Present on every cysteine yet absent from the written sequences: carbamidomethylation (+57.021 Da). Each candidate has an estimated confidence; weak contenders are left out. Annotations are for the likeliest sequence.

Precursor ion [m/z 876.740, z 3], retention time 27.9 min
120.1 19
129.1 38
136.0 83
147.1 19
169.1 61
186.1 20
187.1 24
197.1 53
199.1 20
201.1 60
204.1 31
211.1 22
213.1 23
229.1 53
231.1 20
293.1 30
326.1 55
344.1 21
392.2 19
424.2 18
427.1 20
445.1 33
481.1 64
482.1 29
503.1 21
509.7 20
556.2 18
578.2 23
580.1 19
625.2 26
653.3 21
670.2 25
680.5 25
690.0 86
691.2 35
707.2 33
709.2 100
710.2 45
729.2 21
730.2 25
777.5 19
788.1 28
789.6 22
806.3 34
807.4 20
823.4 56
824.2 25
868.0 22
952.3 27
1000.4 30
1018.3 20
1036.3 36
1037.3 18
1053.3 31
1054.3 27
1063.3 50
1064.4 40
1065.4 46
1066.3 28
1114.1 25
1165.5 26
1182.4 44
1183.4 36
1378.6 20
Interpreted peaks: 147.1 [y1]; 204.1 [y2]; 424.2 [y4]; 481.1 [y5]; 709.2 [y7]; 823.4 [y8]; 952.3 [y9]; 1053.3 [y10]; 1182.4 [y11]; 1378.6 [y13]; 690.0 [y13++]; 229.1 [b2]; 392.2 [b3]; 578.2 [b5]; 707.2 [b6]; 806.3 [b7]; 1036.3 [b9]; 129.1 [y1-H2O]; 186.1 [y2-H2O]; 187.1 [y2-NH3]; 1165.5 [y11-NH3]; 211.1 [b2-H2O]; 503.1 [b4-H2O]; 1018.3 [b9-H2O]; 1065.4 [b19-H2O++]; 201.1 [a2]; 136.0 [Y immonium]; 710.2 [y7 isotope]; 807.4 [b7 isotope]; 824.2 [y8 isotope]; 1037.3 [b9 isotope]; 1183.4 [y11 isotope]
Proposed peptides:
  EVYEGEVTELTPVETENPMGGYGK	almost certain
Mods: none
Elemental formula: C114H174N26O43S
Calculated monoisotopic mass: 2627.1949 Da
Explained intensity: 57%
Bonds covered: 16 of 23
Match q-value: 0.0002
Precursor neutral mass: 2627.198 Da
Residues the ladder does not order: E1-V2, E4-G5, T8-E9, L10-T11, P12-V13, P18-M19, G21-Y22

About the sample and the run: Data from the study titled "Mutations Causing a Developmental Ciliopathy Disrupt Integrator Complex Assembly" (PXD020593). Organisms in this study: Drosophila melanogaster and Homo sapiens. Recorded for this sample: strain: S2. The proteins had been digested by trypsin. MS used: Orbitrap Fusion. Fragment tolerance: 0.5 m/z.